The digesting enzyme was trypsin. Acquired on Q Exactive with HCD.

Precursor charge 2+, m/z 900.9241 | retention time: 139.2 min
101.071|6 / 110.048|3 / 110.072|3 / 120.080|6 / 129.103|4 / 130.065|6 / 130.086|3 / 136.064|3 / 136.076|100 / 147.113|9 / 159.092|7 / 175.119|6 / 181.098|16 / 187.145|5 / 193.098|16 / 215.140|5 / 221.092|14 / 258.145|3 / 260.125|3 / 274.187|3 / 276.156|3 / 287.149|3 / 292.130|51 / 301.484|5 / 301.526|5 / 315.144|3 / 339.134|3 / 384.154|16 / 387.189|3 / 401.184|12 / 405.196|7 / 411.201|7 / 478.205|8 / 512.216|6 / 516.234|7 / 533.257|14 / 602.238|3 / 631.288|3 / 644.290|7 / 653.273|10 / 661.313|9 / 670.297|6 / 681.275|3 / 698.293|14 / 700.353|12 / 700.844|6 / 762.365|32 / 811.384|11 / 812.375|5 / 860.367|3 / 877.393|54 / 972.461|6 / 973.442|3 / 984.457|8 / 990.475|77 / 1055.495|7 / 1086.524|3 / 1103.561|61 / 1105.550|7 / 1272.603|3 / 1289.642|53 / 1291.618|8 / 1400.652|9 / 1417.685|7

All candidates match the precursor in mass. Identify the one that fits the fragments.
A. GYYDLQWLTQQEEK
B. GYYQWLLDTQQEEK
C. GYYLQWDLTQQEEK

Candidate B: GYYQWLLDTQQEEK.

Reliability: 99%
Interpreted peaks: [(136.076, "Imm-Y"), (990.475, "y8"), (1103.561, "y9"), (877.393, "y7"), (1289.642, "y10"), (292.130, "int(YQ)"), (762.365, "y6"), (193.098, "a2"), (384.154, "b3"), (221.092, "b2"), (533.257, "y4"), (698.293, "b5"), (700.353, "y11-H2O^2"), (811.384, "b6"), (147.113, "y1"), (1400.652, "y11-NH3"), (661.313, "y5"), (405.196, "y3"), (1417.685, "y11"), (644.290, "y5-NH3"), (159.092, "Imm-W"), (516.234, "y4-NH3"), (101.071, "Imm-Q"), (512.216, "b4"), (700.844, "y11-NH3^2"), (972.461, "y8-H2O"), (670.297, "a5"), (129.103, "y1-H2O"), (287.149, "int(QW-CO)"), (258.145, "y2-H2O"), (276.156, "y2"), (315.144, "int(QW)"), (387.189, "y3-H2O"), (1272.603, "y10-NH3"), (973.442, "y8-NH3"), (860.367, "y7-NH3"), (130.086, "y1-NH3"), (1086.524, "y9-NH3"), (681.275, "b5-NH3")]